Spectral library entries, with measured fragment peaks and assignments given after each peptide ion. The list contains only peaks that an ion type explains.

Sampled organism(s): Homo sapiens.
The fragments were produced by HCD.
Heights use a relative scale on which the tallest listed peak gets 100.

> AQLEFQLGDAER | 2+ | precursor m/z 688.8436
Mz = 101.071, relInt = 12, annotation = imm(Q)
Mz = 120.081, relInt = 27, annotation = imm(F)
Mz = 175.118, relInt = 43, annotation = y1
Mz = 183.076, relInt = 36, annotation = b2-NH3
Mz = 200.102, relInt = 100, annotation = b2
Mz = 215.138, relInt = 11, annotation = internal LE-CO
Mz = 243.133, relInt = 17, annotation = internal LE
Mz = 304.161, relInt = 18, annotation = y2
Mz = 313.186, relInt = 17, annotation = b3
Mz = 375.197, relInt = 23, annotation = y3
Mz = 547.245, relInt = 29, annotation = y5
Mz = 660.330, relInt = 31, annotation = y6
Mz = 771.361, relInt = 7, annotation = y7-NH3
Mz = 788.385, relInt = 18, annotation = y7
Mz = 935.454, relInt = 48, annotation = y8
Mz = 1064.496, relInt = 33, annotation = y9
Mz = 1177.582, relInt = 39, annotation = y10
P(correct): 99%

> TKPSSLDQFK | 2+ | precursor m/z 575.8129
Mz = 120.082, relInt = 2, annotation = imm(F)
Mz = 129.103, relInt = 90, annotation = y1-H2O
Mz = 147.113, relInt = 1, annotation = y1
Mz = 157.098, relInt = 1, annotation = internal PS-CO
Mz = 185.093, relInt = 2, annotation = internal PS
Mz = 212.140, relInt = 10, annotation = b2-H2O
Mz = 230.151, relInt = 22, annotation = b2
Mz = 404.231, relInt = 3, annotation = y3-H2O
Mz = 405.218, relInt = 3, annotation = y3-NH3
Mz = 422.242, relInt = 6, annotation = y3
Mz = 461.240, relInt = 23, annotation = y8^2+
Mz = 500.239, relInt = 7, annotation = internal PSSLD
Mz = 525.288, relInt = 1, annotation = y9^2+
Mz = 525.791, relInt = 2, annotation = y9^2+ 13C
Mz = 537.270, relInt = 5, annotation = y4
Mz = 628.298, relInt = 3, annotation = internal PSSLDQ
Mz = 737.384, relInt = 9, annotation = y6
Mz = 824.416, relInt = 11, annotation = y7
Mz = 903.462, relInt = 5, annotation = y8-H2O
Mz = 921.472, relInt = 100, annotation = y8
P(correct): 99%

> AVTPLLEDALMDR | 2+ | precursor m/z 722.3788
Mz = 143.118, relInt = 92, annotation = a2
Mz = 171.112, relInt = 95, annotation = b2
Mz = 175.119, relInt = 31, annotation = y1
Mz = 183.149, relInt = 82, annotation = internal PL-CO
Mz = 199.107, relInt = 7, annotation = internal TP
Mz = 201.123, relInt = 8, annotation = internal VT
Mz = 211.144, relInt = 55, annotation = internal PL
Mz = 272.159, relInt = 27, annotation = b3
Mz = 312.191, relInt = 19, annotation = internal TPL
Mz = 324.227, relInt = 18, annotation = internal PLL
Mz = 421.186, relInt = 14, annotation = y3
Mz = 534.265, relInt = 17, annotation = y4
Mz = 586.801, relInt = 100, annotation = y10^2+
Mz = 605.304, relInt = 32, annotation = y5
Mz = 628.319, relInt = 18, annotation = y11-H2O^2+
Mz = 637.318, relInt = 34, annotation = y11^2+
Mz = 720.336, relInt = 33, annotation = y6
Mz = 849.372, relInt = 67, annotation = y7
Mz = 962.458, relInt = 97, annotation = y8
Mz = 1075.545, relInt = 38, annotation = y9
Mz = 1172.596, relInt = 77, annotation = y10
Mz = 1273.643, relInt = 16, annotation = y11
P(correct): 99%

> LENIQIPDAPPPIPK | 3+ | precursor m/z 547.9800
Mz = 129.103, relInt = 14, annotation = y1-H2O
Mz = 147.114, relInt = 12, annotation = y1
Mz = 200.141, relInt = 16, annotation = internal NI-CO
Mz = 213.088, relInt = 64, annotation = internal PD
Mz = 215.140, relInt = 17, annotation = a2
Mz = 226.156, relInt = 11, annotation = y2-H2O
Mz = 228.135, relInt = 16, annotation = internal NI
Mz = 242.151, relInt = 19, annotation = internal IQ
Mz = 243.135, relInt = 22, annotation = b2
Mz = 244.167, relInt = 58, annotation = y2
Mz = 284.125, relInt = 32, annotation = internal PDA
Mz = 308.198, relInt = 14, annotation = internal PPI
Mz = 324.709, relInt = 27, annotation = y6^2+
Mz = 339.170, relInt = 12, annotation = b3-H2O
Mz = 356.194, relInt = 20, annotation = internal NIQ
Mz = 357.178, relInt = 58, annotation = b3
Mz = 405.252, relInt = 42, annotation = internal PPPI
Mz = 442.268, relInt = 27, annotation = a4
Mz = 466.268, relInt = 38, annotation = y9^2+
Mz = 470.265, relInt = 38, annotation = b4
Mz = 551.358, relInt = 82, annotation = y5
Mz = 581.298, relInt = 32, annotation = b5-NH3
Mz = 598.322, relInt = 33, annotation = b5
Mz = 648.412, relInt = 100, annotation = y6
Mz = 694.381, relInt = 19, annotation = b6-NH3
Mz = 711.407, relInt = 18, annotation = b6
Mz = 719.447, relInt = 35, annotation = y7
Mz = 834.477, relInt = 29, annotation = y8
Mz = 931.529, relInt = 60, annotation = y9
P(correct): 99%

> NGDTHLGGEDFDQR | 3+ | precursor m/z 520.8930
Mz = 110.071, relInt = 18, annotation = imm(H)
Mz = 120.081, relInt = 46, annotation = imm(F)
Mz = 175.118, relInt = 15, annotation = y1
Mz = 187.071, relInt = 6, annotation = internal GE
Mz = 239.113, relInt = 12, annotation = internal TH
Mz = 244.092, relInt = 7, annotation = internal DQ
Mz = 263.102, relInt = 17, annotation = b5^2+
Mz = 283.139, relInt = 8, annotation = y4^2+
Mz = 286.150, relInt = 11, annotation = y2-NH3
Mz = 303.177, relInt = 100, annotation = y2
Mz = 352.198, relInt = 5, annotation = internal THL
Mz = 411.162, relInt = 7, annotation = internal GDTH
Mz = 418.203, relInt = 43, annotation = y3
Mz = 565.271, relInt = 31, annotation = y4
Mz = 637.791, relInt = 9, annotation = y11^2+
Mz = 680.298, relInt = 31, annotation = y5
Mz = 723.813, relInt = 10, annotation = y13^2+
Mz = 866.359, relInt = 7, annotation = y7
Mz = 923.381, relInt = 32, annotation = y8
Mz = 1036.472, relInt = 15, annotation = y9
P(correct): 99%